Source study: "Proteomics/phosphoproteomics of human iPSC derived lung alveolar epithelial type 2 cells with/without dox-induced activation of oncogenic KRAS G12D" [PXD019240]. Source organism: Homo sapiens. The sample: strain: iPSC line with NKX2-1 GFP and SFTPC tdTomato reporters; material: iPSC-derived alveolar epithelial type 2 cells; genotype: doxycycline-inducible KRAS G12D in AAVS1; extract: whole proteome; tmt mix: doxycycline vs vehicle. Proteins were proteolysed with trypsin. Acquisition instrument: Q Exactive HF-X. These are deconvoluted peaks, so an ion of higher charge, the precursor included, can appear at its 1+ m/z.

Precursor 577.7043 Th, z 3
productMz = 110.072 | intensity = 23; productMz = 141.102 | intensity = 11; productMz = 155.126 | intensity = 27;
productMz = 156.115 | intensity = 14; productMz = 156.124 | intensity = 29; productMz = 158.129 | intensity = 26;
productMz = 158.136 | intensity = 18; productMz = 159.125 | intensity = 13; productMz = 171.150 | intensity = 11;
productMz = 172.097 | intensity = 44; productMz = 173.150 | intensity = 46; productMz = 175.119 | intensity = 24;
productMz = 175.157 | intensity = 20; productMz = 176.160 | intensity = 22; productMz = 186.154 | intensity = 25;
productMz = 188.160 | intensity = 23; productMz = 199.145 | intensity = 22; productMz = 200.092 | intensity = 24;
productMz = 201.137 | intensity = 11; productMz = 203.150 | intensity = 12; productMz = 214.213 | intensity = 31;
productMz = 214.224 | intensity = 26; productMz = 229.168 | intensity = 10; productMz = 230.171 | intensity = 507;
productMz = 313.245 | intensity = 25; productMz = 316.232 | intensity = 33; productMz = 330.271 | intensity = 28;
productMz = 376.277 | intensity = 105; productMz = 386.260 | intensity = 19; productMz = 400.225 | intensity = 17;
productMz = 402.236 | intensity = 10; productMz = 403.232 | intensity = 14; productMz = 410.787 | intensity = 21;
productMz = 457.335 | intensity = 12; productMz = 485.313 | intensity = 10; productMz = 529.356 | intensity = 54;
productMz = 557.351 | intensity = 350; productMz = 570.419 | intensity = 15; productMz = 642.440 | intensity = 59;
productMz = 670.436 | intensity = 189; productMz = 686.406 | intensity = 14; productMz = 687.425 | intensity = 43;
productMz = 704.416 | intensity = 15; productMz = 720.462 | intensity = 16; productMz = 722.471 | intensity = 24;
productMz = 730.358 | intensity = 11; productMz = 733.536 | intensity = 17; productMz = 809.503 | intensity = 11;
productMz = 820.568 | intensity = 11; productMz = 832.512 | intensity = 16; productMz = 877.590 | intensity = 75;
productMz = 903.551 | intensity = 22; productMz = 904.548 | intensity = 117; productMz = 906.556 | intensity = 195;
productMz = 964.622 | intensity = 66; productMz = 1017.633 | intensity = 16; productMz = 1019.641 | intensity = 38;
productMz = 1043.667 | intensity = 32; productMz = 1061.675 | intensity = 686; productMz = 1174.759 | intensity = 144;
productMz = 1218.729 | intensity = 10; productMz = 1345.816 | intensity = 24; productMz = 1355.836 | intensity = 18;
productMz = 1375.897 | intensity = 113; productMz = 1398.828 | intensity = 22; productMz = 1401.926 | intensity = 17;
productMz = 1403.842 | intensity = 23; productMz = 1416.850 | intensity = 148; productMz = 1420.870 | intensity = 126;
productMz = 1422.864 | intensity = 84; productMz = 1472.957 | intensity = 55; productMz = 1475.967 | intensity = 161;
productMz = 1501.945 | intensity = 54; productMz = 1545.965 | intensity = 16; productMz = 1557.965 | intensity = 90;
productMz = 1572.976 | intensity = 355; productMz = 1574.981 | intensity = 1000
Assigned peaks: intact tag (230.171) | y1 (376.277) | y3++ (410.787) | a2 (529.356) | b2 (557.351) | a3 (642.440) | b3 (670.436) | int(PSGSK(+229.16)) (686.406) | y2 (733.536) | y3 (820.568) | y4 (877.590) | y5 (964.622) | y6-H2O (1043.667) | y6 (1061.675) | y7 (1174.759) | b8 (1355.836)
Putative peptide: (+229.16)-VK(+100.02)LPSGSK(+229.16)K(+229.16) - good
Formula: C70[13C]12H142N15[15N]3O21 | Calculated mass: 1730.0911 Da | Intensity explained: 40% | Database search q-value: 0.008 | Source protein: Large ribosomal subunit protein uL2 (RPL8, P62917) | Protein positions: 148-156